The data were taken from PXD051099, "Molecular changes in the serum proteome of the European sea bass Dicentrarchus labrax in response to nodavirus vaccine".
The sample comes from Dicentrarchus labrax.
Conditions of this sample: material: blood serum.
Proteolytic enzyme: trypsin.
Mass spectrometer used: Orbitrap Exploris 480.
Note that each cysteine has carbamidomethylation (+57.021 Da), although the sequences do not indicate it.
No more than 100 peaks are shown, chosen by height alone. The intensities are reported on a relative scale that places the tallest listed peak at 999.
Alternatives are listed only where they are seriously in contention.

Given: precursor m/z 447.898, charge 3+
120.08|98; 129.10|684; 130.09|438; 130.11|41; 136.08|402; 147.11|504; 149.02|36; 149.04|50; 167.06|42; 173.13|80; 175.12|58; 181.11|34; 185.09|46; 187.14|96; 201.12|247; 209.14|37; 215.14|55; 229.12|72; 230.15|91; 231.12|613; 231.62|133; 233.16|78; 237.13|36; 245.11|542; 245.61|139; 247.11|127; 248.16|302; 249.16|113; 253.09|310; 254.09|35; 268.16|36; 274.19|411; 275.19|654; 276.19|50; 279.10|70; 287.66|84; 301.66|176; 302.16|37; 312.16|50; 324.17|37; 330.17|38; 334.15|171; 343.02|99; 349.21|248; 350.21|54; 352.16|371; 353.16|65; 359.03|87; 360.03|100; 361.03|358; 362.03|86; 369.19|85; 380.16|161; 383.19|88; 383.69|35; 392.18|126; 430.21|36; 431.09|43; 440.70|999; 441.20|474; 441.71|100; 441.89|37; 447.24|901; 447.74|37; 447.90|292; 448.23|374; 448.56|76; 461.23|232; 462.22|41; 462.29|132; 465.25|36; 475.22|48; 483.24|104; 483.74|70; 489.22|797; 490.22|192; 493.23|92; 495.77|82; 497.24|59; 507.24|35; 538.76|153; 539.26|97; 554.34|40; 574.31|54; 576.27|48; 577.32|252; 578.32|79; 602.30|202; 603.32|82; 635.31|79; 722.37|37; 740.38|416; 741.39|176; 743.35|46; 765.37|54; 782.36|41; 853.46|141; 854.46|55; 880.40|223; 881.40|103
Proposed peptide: HDVHLYDITTK
Probability correct: 0.99
Specificity: one end was not made by the enzyme; Order taken from the database: H1-D2
Peak identities:
129.10 y_1-18
130.09 y_1-17
130.11 y_1-18 isotope
136.08 immonium Y
147.11 y_1
187.14 int(IT-28)
201.12 int(DI-28)
209.14 int(VH-28)
215.14 int(IT)
229.12 int(DI)
230.15 y_2-18
237.13 int(VH)
245.11 b_4(2+)
245.61 b_4(2+) isotope
248.16 y_2
253.09 b_2
254.09 b_2 isotope
279.10 int(YD)
301.66 b_5(2+)
302.16 b_5(2+) isotope
312.16 int(DIT-18)
324.17 a_3
330.17 int(DIT)
334.15 b_3-18
349.21 y_3
350.21 y_3 isotope
352.16 b_3
353.16 b_3 isotope
383.19 b_6(2+)
383.69 b_6(2+) isotope
392.18 int(LYD)
440.70 b_7(2+)
441.20 b_7(2+) isotope
441.71 b_7(2+) 2nd isotope
447.90 precursor(3+)
448.23 precursor(3+) isotope
448.56 precursor(3+) 2nd isotope
461.23 a_4
462.22 a_4 isotope
462.29 y_4
465.25 int(DVHL)
489.22 b_4
490.22 b_4 isotope
493.23 int(YDIT)
495.77 y_8(2+)
497.24 b_8(2+)
538.76 b_9-18(2+)
539.26 b_9-18(2+) isotope
574.31 a_5
577.32 y_5
578.32 y_5 isotope
602.30 b_5
722.37 y_6-18
740.38 y_6
741.39 y_6 isotope
765.37 b_6
853.46 y_7
854.46 y_7 isotope
880.40 b_7
881.40 b_7 isotope